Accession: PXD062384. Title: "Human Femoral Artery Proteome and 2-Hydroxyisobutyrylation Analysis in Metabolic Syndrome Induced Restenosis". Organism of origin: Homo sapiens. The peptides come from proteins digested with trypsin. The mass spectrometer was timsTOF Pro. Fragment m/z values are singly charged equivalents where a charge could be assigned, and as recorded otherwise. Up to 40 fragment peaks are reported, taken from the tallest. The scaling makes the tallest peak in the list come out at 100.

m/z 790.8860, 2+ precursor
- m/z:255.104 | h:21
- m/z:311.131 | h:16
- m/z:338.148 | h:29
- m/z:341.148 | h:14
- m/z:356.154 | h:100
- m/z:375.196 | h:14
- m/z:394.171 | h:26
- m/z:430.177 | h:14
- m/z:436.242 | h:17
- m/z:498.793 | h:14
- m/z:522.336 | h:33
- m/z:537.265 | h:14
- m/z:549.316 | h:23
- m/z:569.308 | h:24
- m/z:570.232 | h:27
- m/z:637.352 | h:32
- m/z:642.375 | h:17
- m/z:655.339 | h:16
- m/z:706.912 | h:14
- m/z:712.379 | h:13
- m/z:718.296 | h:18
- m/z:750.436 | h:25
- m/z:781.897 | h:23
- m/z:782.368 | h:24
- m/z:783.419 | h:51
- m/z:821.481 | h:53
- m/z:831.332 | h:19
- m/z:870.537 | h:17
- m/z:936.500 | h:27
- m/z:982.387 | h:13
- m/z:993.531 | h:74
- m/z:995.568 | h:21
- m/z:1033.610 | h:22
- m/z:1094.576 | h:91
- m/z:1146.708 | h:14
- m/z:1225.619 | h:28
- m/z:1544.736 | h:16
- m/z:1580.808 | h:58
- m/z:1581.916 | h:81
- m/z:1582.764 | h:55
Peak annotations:
mz,ion
255.10,b3
338.15,b4-H2O
356.15,b4
522.34,y4
570.23,b6-H2O
637.35,y5
750.44,y6
782.37,prec-NH3++
821.48,y7
831.33,b9
936.50,y8
993.53,y9
1094.58,y10
1225.62,y11
Putative peptide: [Delta:H(2)C(2)]-GGNTMTGDAIDYLVK
Estimated confidence: highly likely
Modifications: an acetaldehyde adduct on the N-terminus
Backbone bonds with an ion: 9 of 14
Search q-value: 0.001
Protein match: Collagen alpha-1(XII) chain (COL12A1, Q99715)
Residues the ladder does not order: G1-N3, Y12-K15